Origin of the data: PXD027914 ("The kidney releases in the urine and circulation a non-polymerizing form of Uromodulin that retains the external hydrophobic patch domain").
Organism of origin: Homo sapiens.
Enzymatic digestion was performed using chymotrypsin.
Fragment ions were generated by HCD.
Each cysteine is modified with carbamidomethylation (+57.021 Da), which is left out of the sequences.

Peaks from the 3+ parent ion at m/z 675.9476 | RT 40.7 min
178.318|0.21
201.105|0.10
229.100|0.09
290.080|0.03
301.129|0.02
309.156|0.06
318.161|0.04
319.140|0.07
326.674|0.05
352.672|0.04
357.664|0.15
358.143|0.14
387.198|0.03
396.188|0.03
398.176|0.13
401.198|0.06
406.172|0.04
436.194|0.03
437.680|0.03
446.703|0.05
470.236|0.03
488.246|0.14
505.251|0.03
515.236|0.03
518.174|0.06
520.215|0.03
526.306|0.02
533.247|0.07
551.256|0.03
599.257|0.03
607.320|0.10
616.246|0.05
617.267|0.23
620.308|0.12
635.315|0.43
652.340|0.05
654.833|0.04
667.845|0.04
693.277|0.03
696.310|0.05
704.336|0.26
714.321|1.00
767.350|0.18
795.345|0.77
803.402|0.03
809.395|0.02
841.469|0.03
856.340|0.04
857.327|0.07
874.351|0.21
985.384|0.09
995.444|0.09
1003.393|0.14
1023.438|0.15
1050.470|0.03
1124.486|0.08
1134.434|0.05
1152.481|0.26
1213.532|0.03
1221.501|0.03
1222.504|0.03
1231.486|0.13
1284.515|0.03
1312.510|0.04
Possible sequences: {"RTETFCPMECPPNSHY": "99%"}
Modifications: only the fixed ones
Formula: C85H124N24O28S3
Calculated mass: 2024.8179 Da
Error: +1.5 ppm
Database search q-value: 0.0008
Source protein: IgGFc-binding protein (FCGBP, Q9Y6R7)
Organism: Homo sapiens
Peak labels: y6 (714.321) | b6 (795.345) | b5 (635.315) | b9 (1152.481) | y5 (617.267) | y7 (874.351) | a6 (767.350) | y6²⁺ (357.664) | b8 (1023.438) | internal-PME (358.143) | y8 (1003.393) | b4 (488.246) | b6²⁺ (398.176) | y10 (1231.486) | a5 (607.320) | internal-PM-CO (201.105) | a8 (995.444) | y8-H2O (985.384) | internal-PM (229.100) | a9 (1124.486) | y2 (319.140) | y7-NH3 (857.327) | internal-PPNSH (533.247) | internal-CPME (518.174) | b5-H2O²⁺ (309.156) | y9 (1134.434) | b7²⁺ (446.703) | y10²⁺ (616.246) | y6-H2O (696.310) | y3 (406.172) | b10 (1312.510) | b5²⁺ (318.161) | y7-H2O (856.340) | a10 (1284.515) | internal-PNSH (436.194) | y5-H2O (599.257) | internal-PPNS (396.188) | y7²⁺ (437.680) | internal-EC (290.080) | b3 (387.198) | y4 (520.215) | b4-H2O (470.236) | y2-H2O (301.129)